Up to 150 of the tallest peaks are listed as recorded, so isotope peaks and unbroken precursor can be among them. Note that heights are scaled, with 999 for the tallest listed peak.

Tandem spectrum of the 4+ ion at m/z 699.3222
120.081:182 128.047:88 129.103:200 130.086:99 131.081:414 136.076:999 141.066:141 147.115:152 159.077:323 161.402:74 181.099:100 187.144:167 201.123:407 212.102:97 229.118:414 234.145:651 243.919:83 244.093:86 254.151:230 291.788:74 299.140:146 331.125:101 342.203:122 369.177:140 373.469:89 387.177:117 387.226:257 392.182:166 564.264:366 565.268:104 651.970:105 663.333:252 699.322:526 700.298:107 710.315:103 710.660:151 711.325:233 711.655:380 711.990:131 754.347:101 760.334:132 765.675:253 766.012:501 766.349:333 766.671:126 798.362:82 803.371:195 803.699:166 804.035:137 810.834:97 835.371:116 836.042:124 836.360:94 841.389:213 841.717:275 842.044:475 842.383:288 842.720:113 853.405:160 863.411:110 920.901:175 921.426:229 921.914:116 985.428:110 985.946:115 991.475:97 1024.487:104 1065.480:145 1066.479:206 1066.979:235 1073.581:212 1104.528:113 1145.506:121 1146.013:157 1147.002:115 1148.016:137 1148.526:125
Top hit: GTIDLYYQDHQENINHW(kyn)VSQDSK 0.90
Theoretical neutral mass: 2793.2631 Da
Mass error: -1.2 ppm
Explained intensity: 62%
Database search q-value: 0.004
Neutral mass: 2793.260 Da
Labelled peaks: 136.076 imm Y, 234.145 y2, 699.322 prec^4+, 766.012 y18^3+ isotope, 131.081 a2, 229.118 internal ID, 201.123 internal ID-28, 711.655 b17^3+ isotope, 564.264 y5, 766.349 y18^3+ 2nd isotope, 159.077 b2, 765.675 y18^3+, 663.333 b6, 1066.979 b17^2+ isotope, 711.325 b17^3+, 254.151 b3-18, 1066.479 b17^2+, 129.103 y1-18, 803.371 y19^3+, 920.901 y15^2+, 392.182 internal DLY, 803.699 y19^3+ isotope, 853.405 y7, 147.115 y1, 141.066 b2-18, 369.177 b4-18, 1148.016 y18^2+, 804.035 y19^3+ 2nd isotope, 711.990 b17^3+ 2nd isotope, 1148.526 y18^2+ isotope, 342.203 internal IDL, 1104.528 y9, 863.411 y14^2+, 565.268 y5 isotope, 331.125 internal SQD, 130.086 y1-17, 244.093 internal QD

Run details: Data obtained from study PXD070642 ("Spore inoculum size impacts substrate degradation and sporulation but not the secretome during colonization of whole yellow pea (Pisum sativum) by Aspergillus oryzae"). The study's record names Lathyrus oleraceus and Aspergillus oryzae RIB40. The proteins underwent trypsin digestion. Source instrument: Orbitrap Exploris 480.